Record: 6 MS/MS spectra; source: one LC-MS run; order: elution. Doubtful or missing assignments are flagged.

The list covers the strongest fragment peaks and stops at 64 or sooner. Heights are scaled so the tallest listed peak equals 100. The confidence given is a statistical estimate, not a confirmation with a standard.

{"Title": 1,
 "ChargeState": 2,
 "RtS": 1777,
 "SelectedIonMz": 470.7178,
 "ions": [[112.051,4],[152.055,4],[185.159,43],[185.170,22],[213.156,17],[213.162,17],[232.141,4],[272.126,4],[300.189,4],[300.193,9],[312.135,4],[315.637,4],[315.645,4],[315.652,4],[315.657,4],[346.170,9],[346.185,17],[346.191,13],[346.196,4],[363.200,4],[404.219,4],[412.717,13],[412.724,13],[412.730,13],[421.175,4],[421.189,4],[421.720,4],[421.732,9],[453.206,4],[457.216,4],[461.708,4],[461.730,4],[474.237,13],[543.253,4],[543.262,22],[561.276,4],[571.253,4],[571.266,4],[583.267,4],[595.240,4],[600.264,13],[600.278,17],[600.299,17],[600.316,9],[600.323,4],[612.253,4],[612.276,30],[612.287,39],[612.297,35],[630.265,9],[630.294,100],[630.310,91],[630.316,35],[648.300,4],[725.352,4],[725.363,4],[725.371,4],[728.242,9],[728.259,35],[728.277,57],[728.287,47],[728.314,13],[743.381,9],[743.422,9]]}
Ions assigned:
232.14	y2
346.19	y3
474.24	y4
728.28	y6
421.18	y7++
213.16	b2
300.19	b3
595.24	b5
457.22	y4-NH3
543.26	y5-H3PO4
630.29	y6-H3PO4
315.65	y6-H3PO4++
743.38	y7-H3PO4
421.73	parent-H3PO4++
461.71	parent-H2O++
Plausible peptides:
- VLSS[Phospho]QNGR (75%)
- VLS[Phospho]SQNGR (25%)

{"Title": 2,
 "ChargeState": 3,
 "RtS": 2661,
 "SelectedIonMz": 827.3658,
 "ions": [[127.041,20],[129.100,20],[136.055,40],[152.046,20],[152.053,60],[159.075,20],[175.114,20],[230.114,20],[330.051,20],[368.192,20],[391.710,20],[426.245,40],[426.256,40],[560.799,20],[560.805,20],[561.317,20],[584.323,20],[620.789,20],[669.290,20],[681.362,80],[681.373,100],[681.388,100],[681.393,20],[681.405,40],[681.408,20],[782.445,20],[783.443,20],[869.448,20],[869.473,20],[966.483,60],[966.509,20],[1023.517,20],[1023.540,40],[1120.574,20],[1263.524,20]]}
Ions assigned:
426.25	y4
584.32	y6
681.36	y7
391.71	y8++
869.45	y9
966.51	y10
1023.52	y11
1120.57	y12
560.80	y12++
159.08	b2
230.11	b3
Plausible peptides:
- SAASGDATDSESNS[Phospho]PGPSTPSAPGPR (40%)
- SAASGDATDSES[Phospho]NSPGPSTPSAPGPR (15%)
- SAASGDATDS[Phospho]ESNSPGPSTPSAPGPR (15%)
- SAAS[Phospho]GDATDSESNSPGPSTPSAPGPR (10%)

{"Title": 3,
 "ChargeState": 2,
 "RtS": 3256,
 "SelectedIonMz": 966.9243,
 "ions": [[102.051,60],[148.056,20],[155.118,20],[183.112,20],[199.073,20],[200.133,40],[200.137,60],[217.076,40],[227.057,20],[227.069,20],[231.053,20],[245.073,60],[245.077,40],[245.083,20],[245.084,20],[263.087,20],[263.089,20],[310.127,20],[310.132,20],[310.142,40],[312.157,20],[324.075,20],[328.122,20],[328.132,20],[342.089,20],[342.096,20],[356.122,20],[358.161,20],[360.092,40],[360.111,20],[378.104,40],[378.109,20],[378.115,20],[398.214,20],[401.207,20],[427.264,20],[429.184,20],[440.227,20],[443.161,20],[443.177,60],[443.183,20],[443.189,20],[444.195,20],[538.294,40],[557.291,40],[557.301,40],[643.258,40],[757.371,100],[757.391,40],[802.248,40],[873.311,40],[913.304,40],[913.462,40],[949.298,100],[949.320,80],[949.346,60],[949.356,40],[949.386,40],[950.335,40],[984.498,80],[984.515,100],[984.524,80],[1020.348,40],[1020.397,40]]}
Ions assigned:
263.09	y2
378.12	y3
949.32	y8
1020.35	y9
427.26	b4
913.46	b8
984.50	b9
245.08	y2-H2O
360.11	y3-H2O
538.29	b5-H2O
200.14	a2
Plausible peptides:
- NIKAEDLEAPTEDEDDE (90%)
Molecular formula: C78H121N19O38
Theoretical neutral mass: 1931.8120 Da
Share of listed intensity explained: 20%
Bond coverage: 5 of 16
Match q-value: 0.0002

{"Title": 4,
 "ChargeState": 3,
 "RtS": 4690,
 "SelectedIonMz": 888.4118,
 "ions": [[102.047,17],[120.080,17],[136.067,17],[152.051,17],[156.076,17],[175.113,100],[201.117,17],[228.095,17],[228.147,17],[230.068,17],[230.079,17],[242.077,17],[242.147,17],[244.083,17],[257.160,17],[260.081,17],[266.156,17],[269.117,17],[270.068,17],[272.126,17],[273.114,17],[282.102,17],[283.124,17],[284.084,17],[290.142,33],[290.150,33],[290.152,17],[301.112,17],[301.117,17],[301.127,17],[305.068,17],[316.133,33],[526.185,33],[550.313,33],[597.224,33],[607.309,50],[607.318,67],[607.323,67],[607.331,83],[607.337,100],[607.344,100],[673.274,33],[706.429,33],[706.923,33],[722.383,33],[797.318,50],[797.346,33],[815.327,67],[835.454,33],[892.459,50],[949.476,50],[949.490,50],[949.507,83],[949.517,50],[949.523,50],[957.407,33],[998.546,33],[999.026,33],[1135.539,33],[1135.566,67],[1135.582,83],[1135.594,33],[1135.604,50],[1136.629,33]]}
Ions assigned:
290.14	y2
607.32	y5
892.46	y8
949.48	y9
1135.54	y11
797.35	y17++
815.33	b10
957.41	b12
273.11	y2-NH3
597.22	b8-H2O
797.32	b10-H2O
230.08	internal GDG
272.13	internal AEA
301.12	internal AGDG
120.08	F immonium
Plausible peptides:
- AAAGDGDGAEAALAGGDSAGEGGLDGFLDR (90%)
Molecular formula: C108H167N33O46
Theoretical neutral mass: 2662.1743 Da
Share of listed intensity explained: 23%
Bond coverage: 8 of 29
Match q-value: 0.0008

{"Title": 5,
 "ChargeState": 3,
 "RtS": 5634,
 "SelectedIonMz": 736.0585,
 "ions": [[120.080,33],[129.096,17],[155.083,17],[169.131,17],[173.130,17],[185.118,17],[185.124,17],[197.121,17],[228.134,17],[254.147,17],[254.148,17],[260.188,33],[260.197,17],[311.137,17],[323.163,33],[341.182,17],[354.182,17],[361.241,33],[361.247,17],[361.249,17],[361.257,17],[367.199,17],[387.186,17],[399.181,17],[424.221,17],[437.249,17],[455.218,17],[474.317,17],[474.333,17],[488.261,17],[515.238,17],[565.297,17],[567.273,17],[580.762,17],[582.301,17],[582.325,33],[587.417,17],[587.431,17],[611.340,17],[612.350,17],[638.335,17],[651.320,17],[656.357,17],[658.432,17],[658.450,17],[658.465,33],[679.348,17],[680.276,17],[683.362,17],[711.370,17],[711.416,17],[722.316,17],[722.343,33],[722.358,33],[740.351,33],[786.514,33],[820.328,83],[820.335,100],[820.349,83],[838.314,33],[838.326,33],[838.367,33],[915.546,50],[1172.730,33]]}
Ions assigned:
260.20	y2
361.25	y3
474.33	y4
587.42	y5
658.45	y6
786.51	y7
915.55	y8
680.28	b6
711.42	y14-H2O++
354.18	b4-H3PO4
582.30	b6-H3PO4
820.34	b8-H2O
580.76	b12-H2O++
341.18	internal PVGS
387.19	internal LDSA
Plausible peptides:
- GRAS[Phospho]LDSAPVGSIEQALLTLK (90%)
Molecular formula: C92H161N26O34P
Theoretical neutral mass: 2205.1406 Da
Share of listed intensity explained: 25%
Bond coverage: 8 of 20
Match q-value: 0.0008

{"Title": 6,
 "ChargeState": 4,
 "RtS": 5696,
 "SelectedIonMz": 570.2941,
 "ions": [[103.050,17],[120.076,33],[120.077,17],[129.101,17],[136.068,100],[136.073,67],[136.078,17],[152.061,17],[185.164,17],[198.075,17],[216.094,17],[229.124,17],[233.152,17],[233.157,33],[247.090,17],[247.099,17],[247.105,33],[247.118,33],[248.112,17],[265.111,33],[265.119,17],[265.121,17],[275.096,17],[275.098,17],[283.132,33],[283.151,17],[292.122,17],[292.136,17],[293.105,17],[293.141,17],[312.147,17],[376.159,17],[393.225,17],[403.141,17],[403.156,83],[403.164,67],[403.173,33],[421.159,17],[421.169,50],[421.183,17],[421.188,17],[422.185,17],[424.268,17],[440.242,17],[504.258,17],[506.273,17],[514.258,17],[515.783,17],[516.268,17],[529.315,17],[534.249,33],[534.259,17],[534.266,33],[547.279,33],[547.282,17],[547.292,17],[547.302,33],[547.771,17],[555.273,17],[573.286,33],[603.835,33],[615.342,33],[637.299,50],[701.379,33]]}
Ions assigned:
547.28	y10++
603.84	y11++
421.17	b3
534.26	b4
129.10	y1-H2O
504.26	y4-H2O
573.29	y5-CH4SO
701.38	y6-CH4SO
275.10	b2-H2O
403.16	b3-H2O
265.12	a2
136.08	Y immonium
Plausible peptides:
- EYQIVEYFLGSALKDEVM[Oxidation]K (60%)

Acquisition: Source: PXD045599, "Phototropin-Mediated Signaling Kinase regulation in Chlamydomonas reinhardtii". Species of origin: Chlamydomonas reinhardtii. Digest: trypsin. These spectra were measured on TripleTOF 5600.